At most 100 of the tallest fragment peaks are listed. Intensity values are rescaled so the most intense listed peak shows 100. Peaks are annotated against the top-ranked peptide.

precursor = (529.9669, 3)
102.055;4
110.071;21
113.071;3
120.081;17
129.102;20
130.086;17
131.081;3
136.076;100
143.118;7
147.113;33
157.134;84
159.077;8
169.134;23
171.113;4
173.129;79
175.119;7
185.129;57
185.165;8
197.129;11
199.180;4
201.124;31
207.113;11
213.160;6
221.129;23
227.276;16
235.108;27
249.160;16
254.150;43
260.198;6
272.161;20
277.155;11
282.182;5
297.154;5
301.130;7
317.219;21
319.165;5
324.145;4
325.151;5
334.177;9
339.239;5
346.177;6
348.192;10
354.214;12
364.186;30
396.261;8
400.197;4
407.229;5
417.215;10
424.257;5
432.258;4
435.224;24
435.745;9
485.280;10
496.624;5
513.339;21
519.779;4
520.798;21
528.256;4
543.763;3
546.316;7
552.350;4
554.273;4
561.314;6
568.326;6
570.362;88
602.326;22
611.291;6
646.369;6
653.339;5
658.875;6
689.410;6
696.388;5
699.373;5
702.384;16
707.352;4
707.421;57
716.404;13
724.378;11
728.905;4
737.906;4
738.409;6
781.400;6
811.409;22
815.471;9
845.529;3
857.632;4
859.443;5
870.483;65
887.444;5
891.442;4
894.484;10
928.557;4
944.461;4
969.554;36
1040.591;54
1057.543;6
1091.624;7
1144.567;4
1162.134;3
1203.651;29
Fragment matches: 147.113 [y1] | 260.198 [y2] | 317.219 [y3] | 513.339 [y5] | 570.362 [y6] | 707.421 [y7] | 354.214 [y7^2] | 870.483 [y8] | 435.745 [y8^2] | 969.554 [y9] | 485.280 [y9^2] | 1040.591 [y10] | 520.798 [y10^2] | 1203.651 [y11] | 602.326 [y11^2] | 658.875 [y12^2] | 702.384 [y13^2] | 737.906 [y14^2] | 185.129 [b2] | 272.161 [b3] | 129.102 [y1-H2O] | 130.086 [y1-NH3] | 728.905 [y14-H2O^2] | 254.150 [b3-H2O] | 1057.543 [b10-H2O] | 157.134 [a2] | 131.081 [int. AS-CO] | 143.118 [int. AV-CO] | 159.077 [int. AS] | 169.134 [int. PV-CO] | 171.113 [int. AV] | 173.129 [int. SL-CO] | 197.129 [int. PV] | 201.124 [int. SL] | 207.113 [int. YA-CO] | 235.108 [int. YA] | 249.160 [int. LY-CO] | 277.155 [int. LY] | 301.130 [int. YH] | 334.177 [int. YAV] | 346.177 [int. SLY-H2O] | 348.192 [int. LYA] | 364.186 [int. SLY] | 400.197 [int. VYH] | 435.224 [int. ASLY] | 110.071 [H immonium] | 136.076 [Y immonium] | 738.409 [y14^2 M+1]
Proposed sequence: IASLYAVYHGPVGLK (confidence 99%)
Modifications: none
Calculated monoisotopic mass: 1586.8821 Da
Mass error: -2.0 ppm
Explained intensity: 78%
Backbone bonds with an ion: 13 of 14
Measured neutral mass: 1586.879 Da
Cleavage: one end was not made by the enzyme

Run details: The protease here was trypsin. Fragmentation technique: HCD.